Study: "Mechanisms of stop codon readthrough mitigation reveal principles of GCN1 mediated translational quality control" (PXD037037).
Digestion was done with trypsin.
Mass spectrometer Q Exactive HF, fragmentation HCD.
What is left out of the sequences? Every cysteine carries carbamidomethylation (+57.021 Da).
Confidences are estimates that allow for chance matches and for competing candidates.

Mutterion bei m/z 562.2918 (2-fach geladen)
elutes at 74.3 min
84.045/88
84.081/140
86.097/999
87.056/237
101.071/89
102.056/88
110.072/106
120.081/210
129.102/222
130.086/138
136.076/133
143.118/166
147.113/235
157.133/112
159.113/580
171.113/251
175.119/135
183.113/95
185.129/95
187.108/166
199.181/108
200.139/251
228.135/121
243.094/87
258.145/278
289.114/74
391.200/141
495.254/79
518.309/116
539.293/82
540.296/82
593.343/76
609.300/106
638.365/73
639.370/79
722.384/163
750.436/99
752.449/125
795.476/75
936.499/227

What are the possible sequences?
SSNIINFGSGK (secure)

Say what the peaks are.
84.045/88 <n/a>
84.081/140 <immonium K-17>
86.097/999 <immonium L/I>
87.056/237 <immonium N>
101.071/89 <n/a>
102.056/88 <n/a>
110.072/106 <n/a>
120.081/210 <immonium F>
129.102/222 <y1-18>
130.086/138 <y1-17>
136.076/133 <n/a>
143.118/166 <n/a>
147.113/235 <y1>
157.133/112 <n/a>
159.113/580 <n/a>
171.113/251 <n/a>
175.119/135 <n/a>
183.113/95 <n/a>
185.129/95 <n/a>
187.108/166 <y2-17>
199.181/108 <n/a>
200.139/251 <n/a>
228.135/121 <n/a>
243.094/87 <n/a>
258.145/278 <n/a>
289.114/74 <b3>
391.200/141 <n/a>
495.254/79 <y5>
518.309/116 <n/a>
539.293/82 <n/a>
540.296/82 <n/a>
593.343/76 <n/a>
609.300/106 <y6>
638.365/73 <n/a>
639.370/79 <n/a>
722.384/163 <y7>
750.436/99 <n/a>
752.449/125 <n/a>
795.476/75 <n/a>
936.499/227 <n/a>

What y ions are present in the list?
y1, y5, y6 and y7.

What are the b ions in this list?
b3.